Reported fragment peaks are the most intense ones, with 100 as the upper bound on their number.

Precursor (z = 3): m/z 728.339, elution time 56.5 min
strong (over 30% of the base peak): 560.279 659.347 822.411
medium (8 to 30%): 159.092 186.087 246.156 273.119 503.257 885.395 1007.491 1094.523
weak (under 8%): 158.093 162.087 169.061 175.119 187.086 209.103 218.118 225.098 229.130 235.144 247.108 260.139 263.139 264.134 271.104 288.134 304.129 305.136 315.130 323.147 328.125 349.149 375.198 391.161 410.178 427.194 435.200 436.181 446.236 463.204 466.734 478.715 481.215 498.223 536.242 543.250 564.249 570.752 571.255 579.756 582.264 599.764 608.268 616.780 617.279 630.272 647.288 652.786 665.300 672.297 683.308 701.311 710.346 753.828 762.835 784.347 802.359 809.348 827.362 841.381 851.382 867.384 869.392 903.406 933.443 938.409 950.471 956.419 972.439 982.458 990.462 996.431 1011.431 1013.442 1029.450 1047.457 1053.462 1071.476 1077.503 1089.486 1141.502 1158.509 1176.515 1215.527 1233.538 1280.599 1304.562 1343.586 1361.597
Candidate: no reliable match
Precursor neutral mass: 2181.995 Da

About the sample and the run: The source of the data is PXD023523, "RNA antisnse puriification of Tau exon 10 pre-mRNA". The biological material was derived from Homo sapiens. Sample details: strain: SH-SY5Y; material: cells; genotype: stably expressing Tau minigene; treatment: GAPDH mRNA probe pull-down (control); extract: RNA antisense purification after UV crosslinking. Cleaved with trypsin. Fragmentation was carried out by HCD, with Q Exactive HF as the instrument.